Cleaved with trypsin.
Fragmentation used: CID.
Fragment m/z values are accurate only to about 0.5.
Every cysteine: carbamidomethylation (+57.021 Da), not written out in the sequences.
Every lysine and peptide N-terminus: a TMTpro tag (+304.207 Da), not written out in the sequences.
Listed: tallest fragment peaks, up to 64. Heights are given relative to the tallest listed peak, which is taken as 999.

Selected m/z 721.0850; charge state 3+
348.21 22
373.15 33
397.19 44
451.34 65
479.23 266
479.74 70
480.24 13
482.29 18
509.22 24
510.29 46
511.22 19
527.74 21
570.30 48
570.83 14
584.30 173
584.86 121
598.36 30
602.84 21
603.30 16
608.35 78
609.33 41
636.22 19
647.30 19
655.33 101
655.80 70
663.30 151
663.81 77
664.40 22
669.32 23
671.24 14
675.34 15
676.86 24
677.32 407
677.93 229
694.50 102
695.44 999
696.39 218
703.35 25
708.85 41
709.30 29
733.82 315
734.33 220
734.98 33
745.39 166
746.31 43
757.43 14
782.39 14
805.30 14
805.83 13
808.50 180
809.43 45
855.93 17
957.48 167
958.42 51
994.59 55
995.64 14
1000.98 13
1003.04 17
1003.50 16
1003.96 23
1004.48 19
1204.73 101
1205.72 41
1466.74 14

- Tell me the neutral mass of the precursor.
  Taking the proton mass 1.00728 off the m/z and then multiplying by 3 gives 2160.233 Da.

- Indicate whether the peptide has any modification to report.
  Modifications to report: none.

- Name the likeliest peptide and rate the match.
  GFVHPDPLWIPFK (99%)

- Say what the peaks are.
  348.21 -> y3^2 | 373.15 -> b4^2 | 451.34 -> y1 | 479.23 -> b6^2 | 509.22 -> b2 | 527.74 -> b7^2 | 584.30 -> b8^2 | 598.36 -> y2 | 602.84 -> y7^2 | 608.35 -> b3 | 609.33 -> b3 iso1 | 677.32 -> b9^2 | 695.44 -> y3 | 696.39 -> y3 iso1 | 708.85 -> y9^2 | 733.82 -> b10^2 | 745.39 -> b4 | 746.31 -> b4 iso1 | 808.50 -> y4 | 809.43 -> y4 iso1 | 957.48 -> b6 | 958.42 -> b6 iso1 | 994.59 -> y5 | 995.64 -> y5 iso1 | 1204.73 -> y7 | 1205.72 -> y7 iso1